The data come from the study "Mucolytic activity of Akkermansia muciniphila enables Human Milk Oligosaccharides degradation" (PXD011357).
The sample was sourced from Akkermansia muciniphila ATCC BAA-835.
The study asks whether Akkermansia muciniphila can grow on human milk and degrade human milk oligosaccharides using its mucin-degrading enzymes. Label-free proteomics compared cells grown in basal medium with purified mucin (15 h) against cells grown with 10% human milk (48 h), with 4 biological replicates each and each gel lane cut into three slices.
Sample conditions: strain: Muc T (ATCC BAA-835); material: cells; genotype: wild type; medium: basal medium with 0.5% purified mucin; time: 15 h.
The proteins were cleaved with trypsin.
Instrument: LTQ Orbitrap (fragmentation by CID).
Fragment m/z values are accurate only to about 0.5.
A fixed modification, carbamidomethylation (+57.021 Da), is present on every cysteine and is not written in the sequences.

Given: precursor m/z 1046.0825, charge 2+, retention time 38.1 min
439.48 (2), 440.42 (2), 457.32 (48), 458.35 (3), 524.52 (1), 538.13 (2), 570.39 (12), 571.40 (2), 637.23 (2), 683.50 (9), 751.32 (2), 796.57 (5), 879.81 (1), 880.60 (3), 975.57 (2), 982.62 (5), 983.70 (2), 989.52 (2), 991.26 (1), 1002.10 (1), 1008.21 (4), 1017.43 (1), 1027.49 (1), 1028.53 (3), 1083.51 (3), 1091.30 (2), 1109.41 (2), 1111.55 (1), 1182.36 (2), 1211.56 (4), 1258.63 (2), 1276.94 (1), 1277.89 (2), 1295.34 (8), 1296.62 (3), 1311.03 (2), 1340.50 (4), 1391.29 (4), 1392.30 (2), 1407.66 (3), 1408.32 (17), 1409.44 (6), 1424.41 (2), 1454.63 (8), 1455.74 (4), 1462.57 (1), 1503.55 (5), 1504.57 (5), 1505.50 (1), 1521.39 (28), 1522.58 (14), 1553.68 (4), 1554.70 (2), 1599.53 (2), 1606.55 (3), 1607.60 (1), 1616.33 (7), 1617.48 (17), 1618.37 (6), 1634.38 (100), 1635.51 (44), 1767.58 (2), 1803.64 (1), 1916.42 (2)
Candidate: IPLDVVNEQTGEIIIPANR 99%
Modified residues: none
Mass error: +6.3 ppm
Intensity explained: 47%
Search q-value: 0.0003
Protein: DNA-directed RNA polymerase subunit beta (rpoB, B2UQY2)
Organism: Akkermansia muciniphila
Observed mass: 2090.150 Da
Explained peaks:
y4: 457.32
y5: 570.39
y6: 683.50
y7: 796.57
y9: 982.62
y10: 1083.51
y11: 1211.56
y12: 1340.50
y13: 1454.63
y14: 1553.68
b6: 637.23
b7: 751.32
b8: 880.60
b9: 1008.21
b10: 1109.41
b12: 1295.34
b13: 1408.32
b14: 1521.39
b10-H2O: 1091.30
b14-H2O: 1503.55
y4 13C: 458.35
y5 13C: 571.40
y9 13C: 983.70
b13 13C: 1409.44
y13 13C: 1455.74
b14 13C: 1522.58
y14 13C: 1554.70